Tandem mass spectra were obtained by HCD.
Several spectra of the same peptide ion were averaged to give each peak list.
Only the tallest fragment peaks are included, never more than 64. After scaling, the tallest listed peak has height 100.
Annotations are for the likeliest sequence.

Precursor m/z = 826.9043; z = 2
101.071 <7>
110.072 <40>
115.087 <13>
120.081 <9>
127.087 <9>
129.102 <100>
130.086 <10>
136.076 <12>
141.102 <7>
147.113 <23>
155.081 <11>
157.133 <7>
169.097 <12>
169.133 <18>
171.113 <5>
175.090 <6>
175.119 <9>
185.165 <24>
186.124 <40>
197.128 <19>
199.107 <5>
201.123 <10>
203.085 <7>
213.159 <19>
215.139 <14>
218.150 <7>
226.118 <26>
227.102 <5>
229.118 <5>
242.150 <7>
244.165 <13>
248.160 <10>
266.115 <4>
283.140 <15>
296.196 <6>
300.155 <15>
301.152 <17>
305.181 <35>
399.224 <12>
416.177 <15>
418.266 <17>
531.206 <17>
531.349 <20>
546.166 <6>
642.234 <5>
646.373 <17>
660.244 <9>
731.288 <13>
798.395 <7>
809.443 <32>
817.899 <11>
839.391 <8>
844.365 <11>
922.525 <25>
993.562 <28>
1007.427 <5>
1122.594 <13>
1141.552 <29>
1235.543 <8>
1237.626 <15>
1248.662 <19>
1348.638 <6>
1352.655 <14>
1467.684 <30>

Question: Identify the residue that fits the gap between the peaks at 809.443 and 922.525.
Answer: Delta = 113.082; match: leucine or isoleucine (L/I) (residue mass 113.084).

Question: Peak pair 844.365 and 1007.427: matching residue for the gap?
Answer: The gap is 163.062, which matches tyrosine (Y), residue mass 163.063.

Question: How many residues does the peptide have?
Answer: Peptide length = 15 residues.

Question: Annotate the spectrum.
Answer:
129.102: y1-H2O
130.086: y1-NH3
136.076: imm(Y)
147.113: y1
169.097: b2-NH3
171.113: internal-LG
186.124: b2
201.123: internal-DL-CO
229.118: internal-DL
248.160: y2
283.140: b3-H2O
301.152: b3
305.181: y3
399.224: internal-DLLG
416.177: b4
418.266: y4
531.206: b5
531.349: y5
642.234: b6-H2O
646.373: y6
660.244: b6
731.288: b7
798.395: y14²⁺
809.443: y7
817.899: prec-H2O²⁺
844.365: b8
922.525: y8
993.562: y9
1007.427: b9
1122.594: y10
1235.543: b11
1237.626: y11
1348.638: b12
1352.655: y12
1467.684: y13

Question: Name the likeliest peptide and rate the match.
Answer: GKDDDEALYDLLGTK
Confidence: near certain, 99%